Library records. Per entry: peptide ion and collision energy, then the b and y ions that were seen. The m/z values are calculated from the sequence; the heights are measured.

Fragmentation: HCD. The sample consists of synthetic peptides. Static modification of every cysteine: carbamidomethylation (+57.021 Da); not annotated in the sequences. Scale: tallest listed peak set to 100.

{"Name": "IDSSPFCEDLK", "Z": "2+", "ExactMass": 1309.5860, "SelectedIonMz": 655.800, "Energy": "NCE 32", "mz": [1197.509,1082.482,1051.404,995.450,936.377,908.418,811.365,664.297,647.304,504.266,498.229,454.713,403.182,375.224,316.150,260.197,229.118,147.113], "I": [31,46,2,18,2,100,15,22,2,7,4,38,2,7,12,18,61,9], "assignment": ["y10","y9","b9","y8","b8","y7","y6","y5","b6","y4","y8^2","y7^2","b4","y3","b3","y2","b2","y1"]}

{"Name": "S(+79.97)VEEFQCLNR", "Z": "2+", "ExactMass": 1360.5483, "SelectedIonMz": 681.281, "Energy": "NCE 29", "mz": [1095.489,966.446,837.404,690.335,562.277,525.159,402.246,396.117,289.162,267.074,175.119], "I": [48,100,92,64,52,6,18,16,28,12,17], "assignment": ["y8","y7","y6","y5","y4","b4","y3","b3","y2","b2","y1"]}

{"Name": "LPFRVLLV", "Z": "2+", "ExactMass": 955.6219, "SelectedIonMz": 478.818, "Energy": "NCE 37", "mz": [843.545,839.550,746.492,726.466,613.382,599.424,514.314,422.276,420.279,363.737,358.213,307.195,257.660,231.170,211.144,118.086], "I": [91,10,66,78,100,13,22,9,2,11,1,40,3,20,5,25], "assignment": ["y7","b7","y6","b6","b5","y5","b4","y7^2","b7^2","b6^2","b3","b5^2","b4^2","y2","b2","y1"]}

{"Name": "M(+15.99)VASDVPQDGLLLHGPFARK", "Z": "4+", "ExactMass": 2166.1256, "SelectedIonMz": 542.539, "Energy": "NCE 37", "mz": [1323.753,1038.621,925.537,812.453,774.936,726.410,675.394,662.380,619.276,618.372,604.867,576.356,520.207,519.814,516.960,463.272,406.730,405.180,374.251,318.148,303.214,247.111,147.113], "I": [7,11,25,69,18,13,100,33,19,33,25,3,51,16,21,11,48,4,3,43,4,46,15], "assignment": ["y12","y9","y8","y7","y14^2","y13^2","y6","y12^2","b6","y5","y11^2","y10^2","b5","y9^2","y14^3","y8^2","y7^2","b4","y3","b3","y2","b2","y1"]}

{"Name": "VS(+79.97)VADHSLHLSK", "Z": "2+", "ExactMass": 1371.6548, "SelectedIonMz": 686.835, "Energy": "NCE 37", "mz": [1007.527,936.490,821.463,684.404,597.372,553.801,504.267,484.288,468.749,411.235,347.229,267.074,234.145,147.113], "I": [38,28,35,37,16,4,16,33,12,19,42,3,100,35], "assignment": ["y9","y8","y7","y6","y5","y10^2","y9^2","y4","y8^2","y7^2","y3","b2","y2","y1"]}

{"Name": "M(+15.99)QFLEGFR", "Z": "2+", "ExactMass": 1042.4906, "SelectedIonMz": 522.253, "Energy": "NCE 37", "mz": [896.462,768.404,621.336,508.251,423.170,379.209,322.187,276.101,175.119], "I": [14,100,92,76,20,82,6,29,31], "assignment": ["y7","y6","y5","y4","b3","y3","y2","b2","y1"]}

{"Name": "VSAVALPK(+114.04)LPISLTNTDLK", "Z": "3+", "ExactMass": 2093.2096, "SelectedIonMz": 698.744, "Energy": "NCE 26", "mz": [1553.890,1214.699,1101.615,1004.562,998.078,993.609,954.562,919.043,891.478,880.525,869.509,833.991,804.446,777.448,691.362,607.853,590.314,551.311,541.334,428.250,357.213,260.197,258.145,187.108,147.113], "I": [3,3,19,2,3,3,6,5,13,2,14,20,4,100,6,2,2,15,10,6,6,3,8,5,1], "assignment": ["y13","y11","y10","y9","y18^2","b9","y17^2","y16^2","y8","b8","y15^2","y14^2","y7","y13^2","y6","y11^2","y5","y10^2","b6","b5","b4","y2","b3","b2","y1"]}

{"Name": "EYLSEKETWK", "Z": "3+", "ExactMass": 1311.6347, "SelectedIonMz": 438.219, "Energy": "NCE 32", "mz": [907.452,820.420,691.377,592.303,563.282,510.772,454.230,434.240,410.714,346.192,333.192,293.113,147.113], "I": [17,9,31,2,22,28,100,15,6,10,11,1,24], "assignment": ["y7","y6","y5","y9^2","y4","y8^2","y7^2","y3","y6^2","y5^2","y2","b2","y1"]}

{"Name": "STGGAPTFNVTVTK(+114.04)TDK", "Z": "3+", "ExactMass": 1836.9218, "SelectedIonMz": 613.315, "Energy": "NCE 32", "mz": [1464.769,1367.717,1266.669,1119.600,1005.557,932.447,906.489,833.379,825.428,805.441,796.918,768.407,732.888,719.336,706.373,633.838,605.325,572.267,453.748,403.224,374.167,363.187,353.690,303.130,262.140,189.087,147.113], "I": [3,7,16,27,24,5,100,7,3,43,1,4,47,4,64,2,17,4,1,2,9,15,1,4,4,28,8], "assignment": ["y12","y11","y10","y9","y8","b10","y7","b9","y15^2","y6","y14^2","y13^2","y12^2","b8","y5","y10^2","y4","b7","y7^2","y6^2","b5","y3","y5^2","b4","y2","b2","y1"]}

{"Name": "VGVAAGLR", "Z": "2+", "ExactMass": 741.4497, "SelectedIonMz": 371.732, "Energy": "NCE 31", "mz": [643.389,586.367,487.299,416.262,345.224,327.203,288.203,256.166,175.119,157.097], "I": [98,24,100,44,15,2,3,9,20,21], "assignment": ["y7","y6","y5","y4","y3","b4","y2","b3","y1","b2"]}

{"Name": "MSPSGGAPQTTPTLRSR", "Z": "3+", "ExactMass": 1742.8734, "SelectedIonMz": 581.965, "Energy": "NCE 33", "mz": [806.924,763.408,729.437,714.881,671.365,642.855,614.344,578.825,466.270,365.222,219.080,175.119], "I": [9,46,3,100,55,9,5,38,2,1,6,2], "assignment": ["y16^2","y15^2","y6","y14^2","y13^2","y12^2","y11^2","y10^2","y8^2","y6^2","b2","y1"]}

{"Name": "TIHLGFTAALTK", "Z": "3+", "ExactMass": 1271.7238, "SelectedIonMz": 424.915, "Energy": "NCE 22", "mz": [921.540,912.494,841.457,808.456,770.420,751.435,669.372,604.366,586.345,529.803,522.303,503.319,465.282,456.751,432.282,421.232,385.713,376.221,361.245,352.198,335.190,302.687,261.655,252.163,248.160,216.644,215.139,181.126,147.113], "I": [2,5,9,3,20,3,41,40,9,16,20,100,6,3,96,8,21,6,38,11,5,24,2,15,26,9,8,1,9], "assignment": ["y9","b9","b8","y8","b7","y7","b6","y6","y11^2","y10^2","b5","y5","b4","b9^2","y4","b8^2","b7^2","y7^2","y3","b3","b6^2","y6^2","b5^2","y5^2","y2","y4^2","b2","y3^2","y1"]}